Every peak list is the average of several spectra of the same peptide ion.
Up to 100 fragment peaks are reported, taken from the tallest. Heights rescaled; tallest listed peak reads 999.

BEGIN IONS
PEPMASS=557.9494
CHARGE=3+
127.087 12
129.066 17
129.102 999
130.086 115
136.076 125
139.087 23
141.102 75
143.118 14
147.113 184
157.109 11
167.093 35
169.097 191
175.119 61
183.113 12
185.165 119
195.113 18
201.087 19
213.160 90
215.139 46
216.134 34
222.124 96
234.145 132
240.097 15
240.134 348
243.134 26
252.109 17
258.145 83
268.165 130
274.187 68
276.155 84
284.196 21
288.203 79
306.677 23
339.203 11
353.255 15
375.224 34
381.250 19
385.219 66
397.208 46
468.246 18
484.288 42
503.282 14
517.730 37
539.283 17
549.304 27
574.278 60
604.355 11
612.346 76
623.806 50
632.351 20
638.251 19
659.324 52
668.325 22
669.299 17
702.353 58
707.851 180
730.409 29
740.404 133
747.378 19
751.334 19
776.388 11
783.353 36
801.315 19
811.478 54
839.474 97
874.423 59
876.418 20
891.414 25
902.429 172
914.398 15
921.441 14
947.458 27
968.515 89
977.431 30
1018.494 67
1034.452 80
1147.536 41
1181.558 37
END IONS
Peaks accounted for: 129.102 y1-H2O; 240.134 b2-H2O; 169.097 b3-H2O(2+); 147.113 y1; 707.851 y13(2+); 234.145 y2; 268.165 internal-PAV; 136.076 immonium Y; 130.086 y1-NH3; 258.145 b2; 1034.452 y9; 574.278 y10(2+); 659.324 y12(2+); 623.806 y11(2+); 397.208 y3; 1147.536 y10; 517.730 y9(2+); 783.353 y7; 216.134 y2-H2O; 977.431 y8; 668.325 y6; 284.196 internal-AVL; 632.351 internal-PAVLGH(+57.02); 381.250 internal-PAVL; 468.246 y4; 539.283 y5; 339.203 b7-H2O(2+)
Rank 1: EKPAVLGH(+57.02)DEAAYSK
Confidence: 0.98
Lower-ranked matches: n/a
Modified residues: carbamidomethylation on H8 | Formula: C73H114N20O25 | Monoisotopic mass: 1670.8264 Da | Bonds covered: 13 of 14 | From protein: Peptidoglycan-associated lipoprotein (pal, P0A912) | Residues: 151-165 | Order taken from the database: E1-K2

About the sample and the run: This sample is of Escherichia coli origin. Fragmentation type: HCD.